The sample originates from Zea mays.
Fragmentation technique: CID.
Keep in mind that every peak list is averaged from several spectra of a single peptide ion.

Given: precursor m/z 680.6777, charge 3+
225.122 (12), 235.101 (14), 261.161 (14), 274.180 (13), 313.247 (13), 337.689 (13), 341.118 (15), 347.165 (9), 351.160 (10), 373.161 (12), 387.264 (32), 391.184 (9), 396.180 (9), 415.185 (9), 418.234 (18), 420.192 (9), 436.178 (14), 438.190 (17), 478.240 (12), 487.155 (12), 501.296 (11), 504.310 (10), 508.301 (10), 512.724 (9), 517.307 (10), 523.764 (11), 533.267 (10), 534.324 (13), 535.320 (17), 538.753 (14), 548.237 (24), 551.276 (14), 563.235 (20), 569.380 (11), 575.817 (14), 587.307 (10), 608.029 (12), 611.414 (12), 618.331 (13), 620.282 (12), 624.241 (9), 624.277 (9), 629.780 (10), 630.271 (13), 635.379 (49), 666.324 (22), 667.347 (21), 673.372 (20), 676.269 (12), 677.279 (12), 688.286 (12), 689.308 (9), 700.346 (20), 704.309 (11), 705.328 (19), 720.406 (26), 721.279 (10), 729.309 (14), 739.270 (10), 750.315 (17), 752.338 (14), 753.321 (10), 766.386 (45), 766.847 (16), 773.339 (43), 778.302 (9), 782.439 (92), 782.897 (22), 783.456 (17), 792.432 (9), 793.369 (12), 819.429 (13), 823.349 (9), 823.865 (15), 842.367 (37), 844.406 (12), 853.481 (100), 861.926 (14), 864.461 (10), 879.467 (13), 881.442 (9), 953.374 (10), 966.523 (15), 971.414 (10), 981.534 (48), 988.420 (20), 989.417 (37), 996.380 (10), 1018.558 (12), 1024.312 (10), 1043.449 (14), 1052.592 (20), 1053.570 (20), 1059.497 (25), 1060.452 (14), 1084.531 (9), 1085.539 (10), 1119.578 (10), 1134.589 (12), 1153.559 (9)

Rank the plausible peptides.
1) YGPTGPEASQAQAFTFLVR (prob. 99%)

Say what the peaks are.
853.481 [y7], 782.439 [y6], 635.379 [y5], 981.534 [y8], 773.339 [b8], 842.367 [b9-H2O], 387.264 [y3], 782.897 [y14^2+], 1052.592 [y9], 988.420 [b10], 418.234 [y7-H2O^2+], 861.926 [y16^2+], 274.180 [y2], 534.324 [y4], 971.414 [b10-NH3], 517.307 [y4-NH3], 347.165 [internal QAF], 396.180 [internal FTF], 415.185 [internal SQAQ]

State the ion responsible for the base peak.
The peak at m/z 853.481 is y7: the last 7 residues (AFTFLVR), charge 1+.

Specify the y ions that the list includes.
y2, y3, y4, y5, y6, y7, y8, y9, y14 and y16.